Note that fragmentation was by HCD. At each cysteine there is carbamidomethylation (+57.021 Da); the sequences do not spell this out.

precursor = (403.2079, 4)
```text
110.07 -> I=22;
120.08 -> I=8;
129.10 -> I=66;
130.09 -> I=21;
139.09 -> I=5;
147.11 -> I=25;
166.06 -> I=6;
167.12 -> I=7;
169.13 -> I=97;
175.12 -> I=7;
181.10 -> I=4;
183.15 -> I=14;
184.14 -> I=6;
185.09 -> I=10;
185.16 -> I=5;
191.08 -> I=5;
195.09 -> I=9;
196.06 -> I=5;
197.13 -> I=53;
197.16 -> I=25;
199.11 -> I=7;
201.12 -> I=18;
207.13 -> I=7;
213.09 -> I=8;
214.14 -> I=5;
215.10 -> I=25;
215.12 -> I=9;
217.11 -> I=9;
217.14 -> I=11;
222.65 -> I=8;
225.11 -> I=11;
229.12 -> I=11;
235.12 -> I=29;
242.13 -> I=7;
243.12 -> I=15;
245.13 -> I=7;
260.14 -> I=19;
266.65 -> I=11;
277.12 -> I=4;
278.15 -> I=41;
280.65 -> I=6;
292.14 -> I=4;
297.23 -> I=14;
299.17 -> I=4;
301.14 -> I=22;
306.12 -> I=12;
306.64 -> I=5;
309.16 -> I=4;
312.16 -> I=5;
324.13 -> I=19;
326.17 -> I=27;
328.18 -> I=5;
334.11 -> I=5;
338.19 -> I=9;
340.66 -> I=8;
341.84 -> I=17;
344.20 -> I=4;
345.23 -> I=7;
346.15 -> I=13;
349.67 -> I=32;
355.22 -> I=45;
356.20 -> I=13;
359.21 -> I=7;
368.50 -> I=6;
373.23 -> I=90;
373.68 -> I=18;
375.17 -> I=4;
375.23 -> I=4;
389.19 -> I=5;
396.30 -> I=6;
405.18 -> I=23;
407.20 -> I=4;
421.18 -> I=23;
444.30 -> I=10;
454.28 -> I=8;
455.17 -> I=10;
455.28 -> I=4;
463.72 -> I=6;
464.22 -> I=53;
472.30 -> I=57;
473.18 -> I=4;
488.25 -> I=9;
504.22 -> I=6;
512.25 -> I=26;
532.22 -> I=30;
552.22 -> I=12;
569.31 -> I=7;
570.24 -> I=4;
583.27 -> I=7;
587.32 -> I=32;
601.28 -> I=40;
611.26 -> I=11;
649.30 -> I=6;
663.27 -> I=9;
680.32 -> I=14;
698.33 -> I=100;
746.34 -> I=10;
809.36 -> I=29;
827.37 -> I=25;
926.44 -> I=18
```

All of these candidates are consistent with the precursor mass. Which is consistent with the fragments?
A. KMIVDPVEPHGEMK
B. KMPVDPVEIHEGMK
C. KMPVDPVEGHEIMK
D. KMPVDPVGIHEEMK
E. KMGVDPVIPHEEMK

Option A: KMIVDPVEPHGEMK. Count the b and y ions that match: 17 for A, 6 for B, 4 for C, 5 for D and 5 for E.

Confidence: 0.99
Assigned peaks:
m/z 110.07: H immonium
m/z 129.10: y1-H2O
m/z 130.09: y1-NH3
m/z 147.11: y1
m/z 169.13: internal PV-CO
m/z 185.09: internal DP-CO
m/z 195.09: internal HG
m/z 197.13: internal PV
m/z 201.12: internal VE-CO
m/z 207.13: internal PH-CO
m/z 213.09: internal DP
m/z 215.10: internal VD
m/z 217.14: internal MI-CO
m/z 229.12: internal VE
m/z 235.12: internal PH
m/z 242.13: b2-H2O
m/z 243.12: b2-NH3
m/z 245.13: internal MI
m/z 260.14: b2
m/z 278.15: y2
m/z 292.14: y5-H2O++
m/z 301.14: y5++
m/z 306.12: internal HGE-H2O
m/z 312.16: internal VDP
m/z 324.13: internal HGE
m/z 326.17: internal PVE
m/z 340.66: y6-H2O++
m/z 341.84: y9+++
m/z 344.20: internal MIV
m/z 345.23: a3
m/z 349.67: y6++
m/z 355.22: b3-H2O
m/z 356.20: b3-NH3
m/z 373.23: b3
m/z 389.19: y3-H2O
m/z 405.18: y7-H2O++
m/z 407.20: y3
m/z 421.18: internal EPHG
m/z 444.30: a4
m/z 454.28: b4-H2O
m/z 455.17: internal HGEM
m/z 463.72: y8++
m/z 464.22: y4
m/z 472.30: b4
m/z 512.25: y9++
m/z 552.22: internal PHGEM
m/z 569.31: b5-H2O
m/z 583.27: y5-H2O
m/z 587.32: b5
m/z 601.28: y5
m/z 680.32: y6-H2O
m/z 698.33: y6
m/z 809.36: y7-H2O
m/z 827.37: y7
m/z 926.44: y8